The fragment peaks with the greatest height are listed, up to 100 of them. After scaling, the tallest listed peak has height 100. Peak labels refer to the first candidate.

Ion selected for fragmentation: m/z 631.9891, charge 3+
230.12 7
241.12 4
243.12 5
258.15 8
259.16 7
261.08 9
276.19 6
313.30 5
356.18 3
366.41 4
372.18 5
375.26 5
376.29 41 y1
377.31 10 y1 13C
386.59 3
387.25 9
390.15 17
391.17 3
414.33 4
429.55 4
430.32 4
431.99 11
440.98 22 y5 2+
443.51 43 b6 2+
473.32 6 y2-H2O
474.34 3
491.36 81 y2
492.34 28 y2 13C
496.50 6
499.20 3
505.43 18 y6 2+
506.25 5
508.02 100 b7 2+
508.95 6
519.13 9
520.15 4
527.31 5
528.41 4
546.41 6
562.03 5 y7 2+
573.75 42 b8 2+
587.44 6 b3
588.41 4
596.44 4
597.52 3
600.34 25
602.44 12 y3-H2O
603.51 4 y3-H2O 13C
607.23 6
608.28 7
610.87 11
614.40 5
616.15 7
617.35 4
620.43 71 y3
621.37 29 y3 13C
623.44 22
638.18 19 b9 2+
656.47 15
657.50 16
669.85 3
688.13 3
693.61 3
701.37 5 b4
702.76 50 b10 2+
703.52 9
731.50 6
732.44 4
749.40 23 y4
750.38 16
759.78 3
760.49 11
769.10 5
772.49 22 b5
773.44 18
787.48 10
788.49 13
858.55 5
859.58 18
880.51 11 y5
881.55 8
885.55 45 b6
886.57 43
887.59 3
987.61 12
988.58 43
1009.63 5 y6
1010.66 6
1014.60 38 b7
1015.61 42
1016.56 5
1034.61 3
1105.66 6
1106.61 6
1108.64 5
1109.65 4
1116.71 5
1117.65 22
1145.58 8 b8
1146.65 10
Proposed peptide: [TMT6plex]-EDINAIEMEEDK[TMT6plex] (0.99)
Modified residues: a TMT 6/10/11-plex tag on the N-terminus and a TMT 6/10/11-plex tag on K12 | Monoisotopic mass: 1892.9443 Da | Precursor error: +0.6 ppm | Matched intensity: 53% | Cleavages seen: 9 of 11 | Protein: RNA-binding protein 25 (RBM25, P49756) | Organism: Homo sapiens | Observed mass: 1892.945 Da | Residues whose order the peaks leave open: E1-I3

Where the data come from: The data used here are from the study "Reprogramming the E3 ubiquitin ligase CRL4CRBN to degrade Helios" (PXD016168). This one is from Homo sapiens. Conditions of this sample: run type: fraction series; strain: Jurkat; material: cells; health: T-cell acute lymphoblastic leukemia cell line; time: 4 hours; tmt channels: vehicle (DMSO) x3, ALV1 1 µM, ALV2 1 µM; fraction: 21. Digestion protease: trypsin. Fragment spectra were generated by CID and measured on Orbitrap Fusion Lumos. Low-resolution MS/MS; allow 0.5 m/z on fragment masses.